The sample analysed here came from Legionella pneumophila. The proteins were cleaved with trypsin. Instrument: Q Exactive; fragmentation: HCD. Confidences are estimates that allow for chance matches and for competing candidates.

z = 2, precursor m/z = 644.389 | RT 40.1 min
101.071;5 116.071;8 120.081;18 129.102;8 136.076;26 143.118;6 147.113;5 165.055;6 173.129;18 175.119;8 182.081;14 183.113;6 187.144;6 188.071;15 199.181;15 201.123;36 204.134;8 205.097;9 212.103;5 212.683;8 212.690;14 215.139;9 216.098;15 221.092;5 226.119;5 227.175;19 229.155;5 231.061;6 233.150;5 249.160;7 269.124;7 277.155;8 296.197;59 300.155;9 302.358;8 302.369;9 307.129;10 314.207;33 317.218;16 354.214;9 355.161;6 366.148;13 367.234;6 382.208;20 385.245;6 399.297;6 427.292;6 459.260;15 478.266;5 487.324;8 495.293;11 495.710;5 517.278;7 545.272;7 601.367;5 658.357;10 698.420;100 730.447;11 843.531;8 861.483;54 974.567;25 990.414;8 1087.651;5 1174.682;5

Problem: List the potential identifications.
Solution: LSILYPNGIIGK (confidence 99%)

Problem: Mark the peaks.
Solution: 698.420 (y(7)) | 296.197 (b(3)-H2O) | 861.483 (y(8)) | 201.123 (b(2)) | 314.207 (b(3)) | 136.076 (imm. Y) | 974.567 (y(9)) | 382.208 (internal PNGI) | 227.175 (internal IL) | 173.129 (a(2)) | 317.218 (y(3)) | 199.181 (internal IL-CO) | 495.293 (internal PNGII) | 129.102 (y(1)-H2O) | 204.134 (y(2)) | 277.155 (internal LY) | 487.324 (y(5)) | 249.160 (internal LY-CO) | 269.124 (internal PNG) | 399.297 (a(4)) | 427.292 (b(4)) | 183.113 (b(2)-H2O) | 147.113 (y(1)) | 601.367 (y(6)) | 212.103 (internal PN) | 1087.651 (y(10)) | 1174.682 (y(11))

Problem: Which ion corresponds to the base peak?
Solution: m/z 698.420 is y(7): the last 7 residues (PNGIIGK), charge 1+.